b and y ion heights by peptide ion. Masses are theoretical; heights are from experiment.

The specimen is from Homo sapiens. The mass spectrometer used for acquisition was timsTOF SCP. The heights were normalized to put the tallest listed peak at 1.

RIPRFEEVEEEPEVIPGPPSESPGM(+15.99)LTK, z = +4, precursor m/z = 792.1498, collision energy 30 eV
248.1605=0.48 [y2]
464.7536=0.32 [b7++]
565.3014=0.22 [y5]
578.8091=0.33 [b9++]
580.2868=0.54 [y11++]
608.7975=0.50 [y12++]
643.3304=0.36 [b10++]
657.3239=1.00 [y13++]
662.3542=0.30 [y6]
707.8517=0.39 [b11++]
713.8660=0.37 [y14++]
749.3862=0.06 [y7]
799.4573=0.11 [b6]
820.8994=0.32 [b13++]
870.4336=0.27 [b14++]
878.4288=0.13 [y8]
926.9756=0.43 [b15++]
928.4999=0.24 [b7]
1004.0128=0.20 [b17++]
1313.6406=0.07 [y13]

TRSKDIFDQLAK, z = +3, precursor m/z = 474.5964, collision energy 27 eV
218.1499=1.00 [y2]
331.2340=0.50 [y3]
345.1881=0.69 [b3]
459.2926=0.34 [y4]
473.2831=0.55 [b4]
482.2484=0.47 [b8++]
574.3195=0.29 [y5]
588.3100=0.74 [b5]
721.3879=0.36 [y6]

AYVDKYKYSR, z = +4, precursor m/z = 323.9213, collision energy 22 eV
262.1510=1.00 [y2]
425.2143=0.76 [y3]
480.2509=0.35 [y7++]
553.3093=0.54 [y4]
716.3726=0.48 [y5]

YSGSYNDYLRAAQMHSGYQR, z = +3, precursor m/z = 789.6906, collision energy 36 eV
251.1026=0.16 [b2]
308.1241=0.51 [b3]
374.1803=0.76 [y6++]
395.1561=0.26 [b4]
466.2408=0.70 [y3]
503.7298=0.52 [y8++]
523.2623=0.16 [y4]
539.2484=0.34 [y9++]
610.2725=0.63 [b10++]
610.2944=0.33 [y5]
645.7911=0.07 [b11++]
652.8174=0.45 [y11++]
709.3595=0.08 [y12++]
747.3533=0.77 [y6]
787.2893=0.16 [b7]
790.8912=0.55 [y13++]
848.4047=0.35 [y14++]
905.4261=0.36 [y15++]
986.9578=0.46 [y16++]
1058.9845=1.00 [y18++]
1102.5005=0.26 [y19++]

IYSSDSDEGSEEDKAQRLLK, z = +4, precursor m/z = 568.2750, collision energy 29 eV
277.1547=0.68 [b2]
364.1867=0.46 [b3]
428.7900=1.00 [y7++]
550.8248=0.75 [y9++]
566.2457=0.09 [b5]
615.3461=0.63 [y10++]
657.4406=0.70 [y5]
687.3728=0.49 [y12++]
728.4777=0.50 [y6]
751.8941=0.56 [y13++]
768.3046=0.41 [b7]
809.4076=0.62 [y14++]
852.9236=0.38 [y15++]
856.5727=0.17 [y7]
910.4371=0.24 [y16++]
953.9531=0.60 [y17++]
1100.6422=0.50 [y9]

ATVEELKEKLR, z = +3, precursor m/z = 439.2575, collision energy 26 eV
288.2030=0.25 [y2]
337.2214=0.24 [y5++]
393.7634=0.34 [y6++]
416.2980=0.31 [y3]
458.2847=0.74 [y7++]
514.7848=0.20 [b9++]
522.8060=1.00 [y8++]
545.3406=0.67 [y4]
571.3268=0.36 [b10++]
572.3402=0.58 [y9++]
622.8641=0.57 [y10++]
643.3297=0.05 [b6]
673.4355=0.50 [y5]
786.5196=0.41 [y6]
915.5622=0.05 [y7]
1028.5623=0.04 [b9]
1044.6047=0.35 [y8]

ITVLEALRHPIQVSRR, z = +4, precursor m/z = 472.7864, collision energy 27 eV
314.2074=0.20 [b3]
331.2201=0.10 [y2]
418.2521=0.29 [y3]
428.2616=1.00 [y7++]
496.7910=0.18 [y8++]
645.3791=0.13 [y5]
666.9022=0.25 [y11++]
686.4090=0.03 [b12++]
731.4235=0.19 [y12++]
758.4631=0.12 [y6]
787.9655=0.29 [y13++]
855.5159=0.12 [y7]

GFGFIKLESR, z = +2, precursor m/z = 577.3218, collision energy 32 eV
205.0972=0.26 [b2]
262.1186=0.57 [b3]
262.1510=0.66 [y2]
391.1936=0.48 [y3]
409.1870=0.31 [b4]
504.2776=1.00 [y4]
522.2711=0.16 [b5]
632.3726=0.24 [y5]
650.3661=0.03 [b6]
745.4567=0.24 [y6]
763.4501=0.32 [b7]
892.4927=0.27 [b8]
892.5251=0.19 [y7]
949.5466=0.57 [y8]
1096.6150=0.11 [y9]

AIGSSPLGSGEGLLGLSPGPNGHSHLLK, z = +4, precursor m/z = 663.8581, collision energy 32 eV
242.1499=0.45 [b3]
260.1969=0.24 [y2]
329.1819=0.42 [b4]
510.3398=0.53 [y4]
578.8147=1.00 [y11++]
597.3719=0.19 [y5]
622.3307=0.59 [y12++]
683.3723=0.44 [b8]
707.3835=0.49 [y14++]
734.4308=0.27 [y6]
763.9255=0.49 [y15++]
770.4043=0.55 [b9]
1126.5739=0.11 [b13]

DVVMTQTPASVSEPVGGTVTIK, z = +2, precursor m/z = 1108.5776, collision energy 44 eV
314.1711=0.82 [b3]
445.2115=0.68 [b4]
546.2592=0.88 [b5]
618.3821=0.62 [y6]
674.3178=0.62 [b6]
675.4036=0.63 [y7]
775.3655=1.00 [b7]
871.5247=0.58 [y9]
943.4553=0.36 [b9]
1000.5673=0.58 [y10]
1030.4874=0.14 [b10]
1087.5994=0.46 [y11]
1129.5558=0.34 [b11]

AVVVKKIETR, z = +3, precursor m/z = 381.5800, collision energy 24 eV
270.1812=0.19 [b3]
276.1666=0.47 [y2]
387.7452=1.00 [y6++]
405.2092=0.22 [y3]
437.2794=0.30 [y7++]
486.8137=0.27 [y8++]
497.3446=0.19 [b5]
518.2933=0.46 [y4]
536.3478=0.18 [y9++]
646.3882=0.58 [y5]
774.4832=0.35 [y6]
873.5516=0.14 [y7]

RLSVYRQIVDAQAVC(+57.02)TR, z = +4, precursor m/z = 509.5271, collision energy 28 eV
218.6023=0.44 [y3++]
270.1924=0.11 [b2]
276.1666=0.18 [y2]
310.1818=0.31 [b5++]
357.2245=0.25 [b3]
388.2323=0.53 [b6++]
436.1973=1.00 [y3]
452.2616=0.42 [b7++]
456.2929=0.30 [b4]
508.8036=0.12 [b8++]
535.2657=0.58 [y4]
558.3378=0.31 [b9++]
606.3028=0.80 [y5]
615.8513=0.70 [b10++]
619.3562=0.21 [b5]
651.3699=0.45 [b11++]
715.3992=0.41 [b12++]
734.3614=0.22 [y6]
750.9177=0.40 [b13++]
805.3985=0.09 [y7]

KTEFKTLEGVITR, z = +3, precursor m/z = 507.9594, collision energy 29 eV
138.5870=0.05 [y2++]
230.1499=0.28 [b2]
276.1666=0.32 [y2]
359.1925=0.29 [b3]
389.2507=1.00 [y3]
424.7475=0.31 [b7++]
488.3191=0.22 [y4]
489.2687=0.05 [b8++]
506.2609=0.36 [b4]
508.8086=0.51 [y9++]
545.3406=0.72 [y5]
582.3428=0.41 [y10++]
634.3559=0.24 [b5]
646.8641=0.33 [y11++]
674.3796=0.43 [b12++]
674.3832=0.69 [y6]
697.3879=0.54 [y12++]
735.4036=0.30 [b6]
787.4672=0.51 [y7]
848.4876=0.12 [b7]
888.5149=0.22 [y8]
1016.6099=0.15 [y9]
1133.6201=0.32 [b10]